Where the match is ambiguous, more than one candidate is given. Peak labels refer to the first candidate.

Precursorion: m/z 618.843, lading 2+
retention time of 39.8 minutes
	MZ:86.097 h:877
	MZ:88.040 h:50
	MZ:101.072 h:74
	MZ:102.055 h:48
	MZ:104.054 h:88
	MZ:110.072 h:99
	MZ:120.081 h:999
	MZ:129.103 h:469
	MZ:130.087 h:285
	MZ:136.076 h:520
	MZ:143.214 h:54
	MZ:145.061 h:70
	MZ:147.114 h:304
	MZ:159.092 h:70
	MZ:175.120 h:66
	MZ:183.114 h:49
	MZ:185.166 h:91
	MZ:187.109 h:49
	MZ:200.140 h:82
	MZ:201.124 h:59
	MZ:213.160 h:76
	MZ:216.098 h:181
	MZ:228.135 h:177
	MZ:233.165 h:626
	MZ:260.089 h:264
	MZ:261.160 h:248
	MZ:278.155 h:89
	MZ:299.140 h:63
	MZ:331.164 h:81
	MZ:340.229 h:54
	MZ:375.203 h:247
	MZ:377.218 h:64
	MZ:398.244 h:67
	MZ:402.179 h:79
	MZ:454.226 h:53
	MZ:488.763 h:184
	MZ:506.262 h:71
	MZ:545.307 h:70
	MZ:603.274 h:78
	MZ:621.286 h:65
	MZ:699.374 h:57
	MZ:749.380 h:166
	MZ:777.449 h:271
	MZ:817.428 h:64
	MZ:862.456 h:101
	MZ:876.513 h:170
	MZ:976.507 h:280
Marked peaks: 86.097 imm L/I, 88.040 imm D, 102.055 imm E, 104.054 imm M, 120.081 imm F, 129.103 y1-H2O, 130.087 y1-NH3, 147.114 y1, 200.140 LN-CO internal, 228.135 LN internal, 233.165 a2, 261.160 b2, 278.155 y2, 375.203 b3, 377.218 y3, 488.763 y8 2+, 506.262 y4, 545.307 y9 2+, 603.274 y5-H2O, 621.286 y5, 749.380 y6, 862.456 y7, 976.507 y8
Top hit: FLNLKDEVMK [99%]
Mods: none | Calculated monoisotopic mass: 1235.6584 Da | Share of listed intensity explained: 68% | Bonds covered: 9 of 9 | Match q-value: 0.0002 | Source protein: Small ribosomal subunit protein uS5 (rps2, P27685) | Residues the ladder does not order: none

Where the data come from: Sample species: Dictyostelium discoideum. Protein cleavage by trypsin. Acquisition: HCD on Q Exactive.